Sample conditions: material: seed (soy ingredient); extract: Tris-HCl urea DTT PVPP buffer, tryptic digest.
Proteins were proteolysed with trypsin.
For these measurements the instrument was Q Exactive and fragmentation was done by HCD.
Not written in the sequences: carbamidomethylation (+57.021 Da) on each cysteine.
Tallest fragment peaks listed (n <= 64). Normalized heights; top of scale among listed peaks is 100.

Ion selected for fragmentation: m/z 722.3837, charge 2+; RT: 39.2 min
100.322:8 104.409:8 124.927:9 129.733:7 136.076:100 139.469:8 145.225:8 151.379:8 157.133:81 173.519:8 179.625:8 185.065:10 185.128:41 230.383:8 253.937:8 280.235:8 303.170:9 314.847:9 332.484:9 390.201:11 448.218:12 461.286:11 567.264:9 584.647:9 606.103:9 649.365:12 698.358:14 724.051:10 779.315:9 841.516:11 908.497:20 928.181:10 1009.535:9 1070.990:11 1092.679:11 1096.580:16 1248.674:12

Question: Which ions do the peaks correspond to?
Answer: 136.08 Y immonium; 157.13 a2; 185.13 b2; 448.22 y3; 461.29 int PIHI; 698.36 y5; 908.50 y7; 1009.54 y8; 1096.58 y9

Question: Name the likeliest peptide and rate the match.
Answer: ALYSTPIHIWDK (almost certain)

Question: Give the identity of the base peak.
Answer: The ion Y immonium accounts for m/z 136.076: the immonium ion of tyrosine.

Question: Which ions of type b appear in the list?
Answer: b2.

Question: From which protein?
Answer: Lectin (LE1, P05046), residues 83 to 94.